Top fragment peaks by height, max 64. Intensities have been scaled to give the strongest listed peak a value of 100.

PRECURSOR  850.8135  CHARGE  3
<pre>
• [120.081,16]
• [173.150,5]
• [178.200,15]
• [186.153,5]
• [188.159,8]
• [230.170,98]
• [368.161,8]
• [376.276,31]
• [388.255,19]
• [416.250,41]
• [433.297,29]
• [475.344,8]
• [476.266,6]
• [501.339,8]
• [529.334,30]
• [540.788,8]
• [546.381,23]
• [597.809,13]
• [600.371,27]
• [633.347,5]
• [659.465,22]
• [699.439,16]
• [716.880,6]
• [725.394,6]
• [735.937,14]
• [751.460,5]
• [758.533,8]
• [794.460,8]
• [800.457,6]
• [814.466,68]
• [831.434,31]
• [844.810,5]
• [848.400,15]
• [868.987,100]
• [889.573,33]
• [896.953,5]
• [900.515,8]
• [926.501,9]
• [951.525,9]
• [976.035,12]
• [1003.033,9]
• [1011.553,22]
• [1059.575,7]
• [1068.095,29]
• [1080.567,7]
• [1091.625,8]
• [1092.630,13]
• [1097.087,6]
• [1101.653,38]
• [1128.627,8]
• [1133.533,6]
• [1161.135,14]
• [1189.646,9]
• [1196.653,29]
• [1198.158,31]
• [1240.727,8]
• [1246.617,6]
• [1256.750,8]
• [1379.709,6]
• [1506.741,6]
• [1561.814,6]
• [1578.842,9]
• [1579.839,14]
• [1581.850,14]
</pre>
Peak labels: 376.276 -> y1 | 433.297 -> y2 | 546.381 -> y3 | 659.465 -> y4 | 758.533 -> y5 | 889.573 -> y6 | 1101.653 -> y8 | 735.937 -> y11++ | 800.457 -> y12++ | 868.987 -> y13++ | 926.501 -> y14++ | 976.035 -> y15++ | 1011.553 -> y16++ | 1068.095 -> y17++ | 416.250 -> b1 | 529.334 -> b2 | 600.371 -> b3 | 699.439 -> b4 | 814.466 -> b5 | 951.525 -> b6 | 476.266 -> b6++ | 1080.567 -> b7 | 540.788 -> b7++ | 597.809 -> b8++ | 725.394 -> b10++ | 831.434 -> b12++ | 896.953 -> b13++ | 1003.033 -> b15++ | 1059.575 -> b16++ | 1240.727 -> y9-NH3 | 716.880 -> b10-NH3++ | 388.255 -> a1 | 501.339 -> a2 | 844.810 -> precursor-H2O+++ | 230.170 -> whole tag
Peptide call: (tmt)-WLAVDHENVRPDMVLLGK(tmt)
ID confidence: 99%
Modifications: a TMT 6/10/11-plex tag on the N-terminus and a TMT 6/10/11-plex tag on K18; Theoretical neutral mass: 2549.4194 Da; Precursor mass error: -0.3 ppm; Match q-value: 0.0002; Protein: Ornithine aminotransferase, mitochondrial (Oat, P29758); Precursor neutral mass: 2549.419 Da; Order not fixed by the main ion series: V9-R10, P11-D12

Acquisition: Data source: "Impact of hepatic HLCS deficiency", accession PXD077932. Taxon: Mus musculus. Sample conditions: run type: fraction series; material: liver; genotype: Hlcs floxed; time: 24 h fasted; tmt mix: eGFP-injected control and iCre-injected Hlcs liver knockout; fraction: 11. The protease here was trypsin. Peptides were fragmented with HCD and the spectra were recorded on Orbitrap Fusion Lumos.